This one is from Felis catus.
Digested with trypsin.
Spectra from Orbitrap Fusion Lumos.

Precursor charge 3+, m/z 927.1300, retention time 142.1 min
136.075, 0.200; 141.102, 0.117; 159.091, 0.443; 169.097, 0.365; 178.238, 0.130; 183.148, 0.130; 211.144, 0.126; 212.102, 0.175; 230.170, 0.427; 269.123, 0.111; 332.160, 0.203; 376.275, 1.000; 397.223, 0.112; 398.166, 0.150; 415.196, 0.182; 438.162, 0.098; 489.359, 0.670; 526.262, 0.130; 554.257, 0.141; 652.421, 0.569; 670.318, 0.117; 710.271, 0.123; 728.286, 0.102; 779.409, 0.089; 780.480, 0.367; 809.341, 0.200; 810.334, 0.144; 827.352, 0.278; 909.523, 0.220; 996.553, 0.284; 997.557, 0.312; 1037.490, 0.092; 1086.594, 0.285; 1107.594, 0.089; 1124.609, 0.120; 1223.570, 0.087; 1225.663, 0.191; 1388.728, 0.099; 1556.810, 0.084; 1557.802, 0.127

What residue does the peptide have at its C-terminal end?
Lysine, written K.

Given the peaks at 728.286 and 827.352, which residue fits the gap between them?
The step is 99.066; valine (V) has residue mass 99.068 and matches it.

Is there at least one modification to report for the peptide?
Yes. To be listed: a TMT 6/10/11-plex tag on K23.

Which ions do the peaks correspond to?
376.275 is y1 +K[+229.1629], 489.359 is y2 +L, 652.421 is y3 +Y, 780.480 is y4 +Q, 909.523 is y5 +E, 996.553 is y6 +S, 1124.609 is y7 +Q, 1225.663 is y8 +T, 1388.728 is y9 +Y, 1556.810 is y11 +PA, 728.286 is b8, 827.352 is b9 +V, 1037.490 is b11 +PL, 1223.570 is b12 +W, 1107.594 is y7-NH3, 710.271 is b8-H2O, 809.341 is b9-H2O, 141.102 is internal PA-CO, 169.097 is internal PA, 183.148 is internal PL-CO, 211.144 is internal PL, 212.102 is internal PN, 269.123 is internal PNG, 332.160 is internal PAY, 397.223 is internal PLW, 398.166 is internal PNGE, 554.257 is internal PNGEGV, 136.075 is imm Y, 159.091 is imm W, 230.170 is whole tag, 997.557 is y6 iso1, 1557.802 is y11 iso1

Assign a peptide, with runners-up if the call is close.
TGDPNGEGVPLWPAYTQSEQYLK[+229.1629] (99%)

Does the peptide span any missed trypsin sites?
None were missed.

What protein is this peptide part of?
Carboxylesterase 5A (CES5A, Q8I034), residues 498 to 520 (other genes whose proteins hold it: 1).

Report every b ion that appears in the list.
b8, b9, b11 and b12.